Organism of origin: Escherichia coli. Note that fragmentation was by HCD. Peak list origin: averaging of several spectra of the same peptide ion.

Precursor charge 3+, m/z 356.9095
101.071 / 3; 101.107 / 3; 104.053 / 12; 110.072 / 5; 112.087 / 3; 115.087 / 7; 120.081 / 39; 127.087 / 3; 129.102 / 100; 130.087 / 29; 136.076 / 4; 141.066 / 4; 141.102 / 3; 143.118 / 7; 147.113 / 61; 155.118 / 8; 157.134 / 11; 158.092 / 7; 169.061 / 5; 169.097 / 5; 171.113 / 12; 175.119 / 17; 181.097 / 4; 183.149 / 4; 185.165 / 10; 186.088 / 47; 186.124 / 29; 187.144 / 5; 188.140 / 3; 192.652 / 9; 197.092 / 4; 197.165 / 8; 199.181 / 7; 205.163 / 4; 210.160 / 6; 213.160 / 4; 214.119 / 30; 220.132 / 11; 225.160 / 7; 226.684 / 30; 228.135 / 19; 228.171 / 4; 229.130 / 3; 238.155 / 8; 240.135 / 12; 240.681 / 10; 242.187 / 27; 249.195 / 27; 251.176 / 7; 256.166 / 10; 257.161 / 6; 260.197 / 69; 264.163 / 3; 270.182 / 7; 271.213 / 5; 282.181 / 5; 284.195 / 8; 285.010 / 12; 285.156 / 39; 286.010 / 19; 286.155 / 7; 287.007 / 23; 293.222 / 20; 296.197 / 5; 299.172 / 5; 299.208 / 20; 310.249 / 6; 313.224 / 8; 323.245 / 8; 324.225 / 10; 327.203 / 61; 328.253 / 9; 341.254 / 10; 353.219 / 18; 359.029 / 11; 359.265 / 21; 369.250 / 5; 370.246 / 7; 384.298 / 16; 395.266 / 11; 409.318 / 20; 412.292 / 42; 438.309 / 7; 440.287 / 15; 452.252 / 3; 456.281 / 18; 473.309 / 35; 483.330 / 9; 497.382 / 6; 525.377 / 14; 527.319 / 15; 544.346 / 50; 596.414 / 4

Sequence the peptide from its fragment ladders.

The precursor ion at m/z 356.9095 carries charge 3+, so its neutral mass is 1067.707 Da.

y series, C-terminal end first, starting from the mass of water plus a proton (19.018):
y1 147.113: +128.095 = K
y2 260.197: +113.084 = L/I
y3 359.265: +99.068 = V
y4 473.309: +114.044 = N
y5 544.346: +71.037 = A
From: last y ion; to: whole peptide (MH+); difference: 524.37 = an open gap

The b ladder begins at 1.007 (a proton) and is read from the N-terminus:
b2 242.187: +241.180 = a mass that would fit K + L/I
b3 341.254: +99.067 = V
b4 412.292: +71.038 = A
b5 525.377: +113.085 = L/I
b6 596.414: +71.037 = A

What the steps support is [gap 241.180]VALANVLK; they leave the rest open. L stands for leucine or isoleucine, which have the same mass.

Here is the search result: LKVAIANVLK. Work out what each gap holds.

241.180 = LK (calculated 241.179)
The peptide's calculated mass is 1067.707 Da.

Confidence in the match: 0.99
Peak labels: 129.102 is y1-H2O, 260.197 is y2, 147.113 is y1, 327.203 is internal NVL, 544.346 is y5, 412.292 is b4, 285.156 is internal ANV, 473.309 is y4, 130.087 is y1-NH3, 242.187 is b2, 359.265 is y3, 299.208 is internal KVA, 456.281 is y4-NH3, 384.298 is a4, 527.319 is y5-NH3, 525.377 is b5, 395.266 is b4-NH3, 324.225 is b3-NH3, 341.254 is b3, 256.166 is internal AIA, 284.195 is internal VAI, 323.245 is b3-H2O, 225.160 is b2-NH3, 286.155 is internal ANV isotope, 497.382 is a5, 299.172 is internal IAN, 596.414 is b6, 264.163 is y5-NH3(2+), 101.107 is K immonium